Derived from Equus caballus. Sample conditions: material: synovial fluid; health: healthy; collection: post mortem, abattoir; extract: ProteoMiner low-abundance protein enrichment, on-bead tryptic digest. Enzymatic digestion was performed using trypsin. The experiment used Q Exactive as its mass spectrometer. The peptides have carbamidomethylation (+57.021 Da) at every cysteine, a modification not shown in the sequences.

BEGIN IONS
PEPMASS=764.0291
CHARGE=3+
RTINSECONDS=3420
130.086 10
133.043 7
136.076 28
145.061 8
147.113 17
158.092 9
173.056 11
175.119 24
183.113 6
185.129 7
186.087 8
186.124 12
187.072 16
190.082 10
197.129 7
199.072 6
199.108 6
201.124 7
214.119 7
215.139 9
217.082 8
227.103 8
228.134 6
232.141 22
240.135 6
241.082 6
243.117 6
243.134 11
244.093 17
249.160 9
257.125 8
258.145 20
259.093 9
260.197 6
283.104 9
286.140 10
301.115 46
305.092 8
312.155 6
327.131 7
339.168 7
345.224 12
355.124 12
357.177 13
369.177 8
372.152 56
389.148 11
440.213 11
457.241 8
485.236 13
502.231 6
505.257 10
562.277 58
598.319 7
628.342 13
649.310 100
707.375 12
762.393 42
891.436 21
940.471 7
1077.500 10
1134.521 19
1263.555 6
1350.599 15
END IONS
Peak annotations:
133.043,C(cam) immonium
145.061,a2
158.092,y1-NH3
173.056,b2
175.119,y1
183.113,int(LS-H2O)
185.129,int(AI)
186.087,int(GQ)
186.124,int(NV-CO)
187.072,int(EG)
199.072,int(SE-H2O)
201.124,int(LS)
214.119,int(NV)
215.139,int(LE-CO)
217.082,int(SE)
232.141,y2
240.135,int(LSG-H2O)
241.082,int(EE-H2O)
243.134,int(LE)
244.093,int(EN)
257.125,int(GQA)
258.145,int(LSG)
259.093,int(EE)
283.104,b3-H2O
301.115,b3
305.092,int(SGC)
339.168,int(LEN-H2O)
345.224,y3
355.124,b4-NH3
357.177,int(LEN)
372.152,b4
457.241,a5
485.236,b5
502.231,y9-NH3++
505.257,y4
562.277,y5
598.319,b6
649.310,y6
762.393,y7
891.436,y8
940.471,b9
1077.500,y10
1134.521,y11
1263.555,y12
1350.599,y13
Match: DGQAILENVSEGGEELSGCLGR - 99%
Mods: only the fixed ones
Chemical formula: C92H152N28O38S
Precursor error: +4.9 ppm
From protein: N-acylglucosamine 2-epimerase (RENBP, F7B0V7)
Protein positions: 231-252
Observed mass: 2289.065 Da
Residues whose order the peaks leave open: D1-G2, E7-V9, G13-E14